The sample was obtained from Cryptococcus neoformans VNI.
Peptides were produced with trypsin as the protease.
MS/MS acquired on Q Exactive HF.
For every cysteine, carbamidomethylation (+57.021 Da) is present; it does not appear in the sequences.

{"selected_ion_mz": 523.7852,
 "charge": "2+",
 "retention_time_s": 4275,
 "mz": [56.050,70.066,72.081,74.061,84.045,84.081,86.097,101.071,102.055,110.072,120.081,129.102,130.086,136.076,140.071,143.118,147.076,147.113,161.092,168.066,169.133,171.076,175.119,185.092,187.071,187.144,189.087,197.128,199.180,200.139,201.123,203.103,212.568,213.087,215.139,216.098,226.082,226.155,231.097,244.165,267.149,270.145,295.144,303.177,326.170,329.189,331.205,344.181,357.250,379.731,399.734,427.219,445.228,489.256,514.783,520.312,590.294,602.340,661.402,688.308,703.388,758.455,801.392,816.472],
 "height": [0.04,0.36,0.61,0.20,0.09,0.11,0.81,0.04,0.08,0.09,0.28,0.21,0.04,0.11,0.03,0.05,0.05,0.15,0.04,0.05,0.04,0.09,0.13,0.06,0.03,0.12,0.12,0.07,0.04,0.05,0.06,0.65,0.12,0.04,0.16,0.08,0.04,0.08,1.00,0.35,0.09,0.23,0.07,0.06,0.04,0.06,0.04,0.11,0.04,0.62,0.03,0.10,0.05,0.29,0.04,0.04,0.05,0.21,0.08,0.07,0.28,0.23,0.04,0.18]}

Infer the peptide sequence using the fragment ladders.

Precursor record: m/z 523.7852 | charge 2+ | neutral mass 1045.556 Da.

y series, read from the C-terminus, starting from water plus a proton (19.018):
y1 175.119: +156.101 = R
y2 303.177: +128.058 = Q
y3 489.256: +186.079 = W
y4 602.340: +113.084 = L/I
y5 703.388: +101.048 = T
y6 816.472: +113.084 = L/I
Whole peptide (MH+) minus the last y ion: 230.09 = a gap that may be E + T, or M + V (this step gives no order)

Beginning at a proton (1.007), read the b ions from the N-terminus:
b2 231.097: +230.090 = a gap that may be E + T, or M + V (this step gives no order)
b3 344.181: +113.084 = L/I
b4 445.228: +101.047 = T

Combined: (230.090 Da)LTLWQR. These steps give only the mass of each gap. Leu and Ile weigh the same, so both are written L.

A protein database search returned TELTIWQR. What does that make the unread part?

- TE: calculated 230.090, observed 230.090
Peptide mass: 1045.556 Da (calculated).

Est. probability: 0.99
Fragment annotation:
231.097 → b_2
86.097 → imm. L/I
203.103 → a_2
489.256 → y_3
703.388 → y_5
602.340 → y_4
74.061 → a_1
816.472 → y_6
215.139 → internal-LT
175.119 → y_1
187.144 → internal-LT-CO
344.181 → b_3
427.219 → b_4-H2O
84.045 → imm. E-H2O
102.055 → imm. E
197.128 → internal-LT-H2O
303.177 → y_2
445.228 → b_4
326.170 → b_3-H2O
101.071 → imm. Q
514.783 → parent-H2O^2
213.087 → b_2-H2O
399.734 → y_6-H2O^2